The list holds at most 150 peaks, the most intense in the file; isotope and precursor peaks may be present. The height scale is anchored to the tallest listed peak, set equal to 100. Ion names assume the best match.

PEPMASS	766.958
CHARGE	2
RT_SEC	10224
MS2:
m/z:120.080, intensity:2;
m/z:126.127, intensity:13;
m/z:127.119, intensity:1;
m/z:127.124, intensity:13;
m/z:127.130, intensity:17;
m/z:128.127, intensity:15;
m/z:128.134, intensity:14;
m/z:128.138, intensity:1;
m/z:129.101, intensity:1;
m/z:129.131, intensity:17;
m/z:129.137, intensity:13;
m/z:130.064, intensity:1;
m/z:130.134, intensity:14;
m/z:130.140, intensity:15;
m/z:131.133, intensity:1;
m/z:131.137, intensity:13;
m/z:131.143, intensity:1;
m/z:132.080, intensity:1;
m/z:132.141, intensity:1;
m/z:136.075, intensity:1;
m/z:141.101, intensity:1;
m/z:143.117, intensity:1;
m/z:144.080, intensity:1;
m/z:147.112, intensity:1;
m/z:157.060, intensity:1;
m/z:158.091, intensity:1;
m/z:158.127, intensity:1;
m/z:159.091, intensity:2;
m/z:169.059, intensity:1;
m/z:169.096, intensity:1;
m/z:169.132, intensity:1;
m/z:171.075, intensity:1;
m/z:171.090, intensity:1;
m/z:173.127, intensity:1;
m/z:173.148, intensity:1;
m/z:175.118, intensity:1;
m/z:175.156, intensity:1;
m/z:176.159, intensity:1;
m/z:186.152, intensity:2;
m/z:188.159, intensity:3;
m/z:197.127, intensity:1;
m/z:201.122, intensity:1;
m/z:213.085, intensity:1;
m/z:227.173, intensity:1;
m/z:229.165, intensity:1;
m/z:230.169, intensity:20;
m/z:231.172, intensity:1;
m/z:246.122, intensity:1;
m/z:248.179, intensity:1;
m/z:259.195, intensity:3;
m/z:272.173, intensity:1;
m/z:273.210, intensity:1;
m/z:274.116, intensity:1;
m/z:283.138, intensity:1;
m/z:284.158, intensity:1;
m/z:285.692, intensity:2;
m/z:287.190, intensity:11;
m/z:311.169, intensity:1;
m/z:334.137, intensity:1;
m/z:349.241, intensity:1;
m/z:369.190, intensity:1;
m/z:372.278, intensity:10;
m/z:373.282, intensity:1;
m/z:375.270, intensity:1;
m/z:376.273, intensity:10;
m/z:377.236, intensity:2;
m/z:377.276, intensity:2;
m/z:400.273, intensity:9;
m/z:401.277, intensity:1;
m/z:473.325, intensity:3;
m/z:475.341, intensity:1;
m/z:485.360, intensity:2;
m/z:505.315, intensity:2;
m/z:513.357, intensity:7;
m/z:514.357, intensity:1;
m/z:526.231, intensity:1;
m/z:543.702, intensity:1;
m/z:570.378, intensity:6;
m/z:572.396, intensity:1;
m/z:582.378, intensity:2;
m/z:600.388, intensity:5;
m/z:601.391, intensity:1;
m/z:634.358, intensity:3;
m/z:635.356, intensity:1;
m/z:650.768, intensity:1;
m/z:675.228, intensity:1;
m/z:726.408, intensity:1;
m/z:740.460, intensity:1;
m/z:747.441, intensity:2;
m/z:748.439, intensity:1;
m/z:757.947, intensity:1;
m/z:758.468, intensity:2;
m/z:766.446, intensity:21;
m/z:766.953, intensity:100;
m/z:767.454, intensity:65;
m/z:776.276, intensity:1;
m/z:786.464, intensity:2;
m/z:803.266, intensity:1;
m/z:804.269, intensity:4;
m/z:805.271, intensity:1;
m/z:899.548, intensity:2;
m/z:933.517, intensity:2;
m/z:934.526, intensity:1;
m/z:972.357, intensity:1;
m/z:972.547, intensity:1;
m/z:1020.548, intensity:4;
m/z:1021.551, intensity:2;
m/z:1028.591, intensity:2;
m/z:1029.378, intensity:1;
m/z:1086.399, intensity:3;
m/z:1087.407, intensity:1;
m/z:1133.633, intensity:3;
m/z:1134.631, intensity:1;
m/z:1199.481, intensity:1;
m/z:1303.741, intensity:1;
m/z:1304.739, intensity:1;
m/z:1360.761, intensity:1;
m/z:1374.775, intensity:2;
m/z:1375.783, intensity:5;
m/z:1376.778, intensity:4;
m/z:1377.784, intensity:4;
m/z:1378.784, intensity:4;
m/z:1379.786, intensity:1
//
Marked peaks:
mz,ion
376.273,y1+
505.315,y2+
634.358,y3+
747.441,y4+
933.517,y5+
1020.548,y6+
1133.633,y7+
287.190,b1+
400.273,b2+
513.357,b3+
600.388,b4+
786.464,b5+
899.548,b6+
1028.591,b7+
582.378,b4-H2O+
259.195,a1+
372.278,a2+
485.360,a3+
572.396,a4+
758.468,a5+
757.947,precursor-H2O++
766.953,precursor++
173.127,internal LS-CO
201.122,internal LS
227.173,internal LL
246.122,internal SW-CO
274.116,internal SW
159.091,imm W
230.169,intact tag
126.127,reporter
127.119,reporter
127.124,reporter
127.130,reporter
128.127,reporter
128.134,reporter
128.138,reporter
129.131,reporter
129.137,reporter
130.134,reporter
130.140,reporter
131.133,reporter
131.137,reporter
131.143,reporter
132.141,reporter iso1
231.172,intact tag iso1
373.282,a2+ iso1
377.276,y1+ iso1
401.277,b2+ iso1
514.357,b3+ iso1
601.391,b4+ iso1
635.356,y3+ iso1
748.439,y4+ iso1
767.454,precursor++ iso1
934.526,y5+ iso1
1021.551,y6+ iso1
1134.631,y7+ iso1
Shortlist:
#1 (tmt)-GLLSWIEEK(tmt)	99%
Modified residues: a TMT 6/10/11-plex tag on the N-terminus and a TMT 6/10/11-plex tag on K9
Chemical formula: C66[13C]8H119N13[15N]2O19
Calculated monoisotopic mass: 1531.9016 Da
Intensity explained: 82%
Bonds covered: 8 of 8
Protein match: Biliverdin reductase A (Blvra, P46844)
Protein positions: 210-218
Taxon: Rattus norvegicus
Neutral mass: 1531.901 Da

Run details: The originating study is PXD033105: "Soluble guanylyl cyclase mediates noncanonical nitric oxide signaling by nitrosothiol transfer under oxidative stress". Species listed for the study: Mus musculus and Rattus norvegicus. Proteins were digested with trypsin. Analysis was carried out on Q Exactive HF.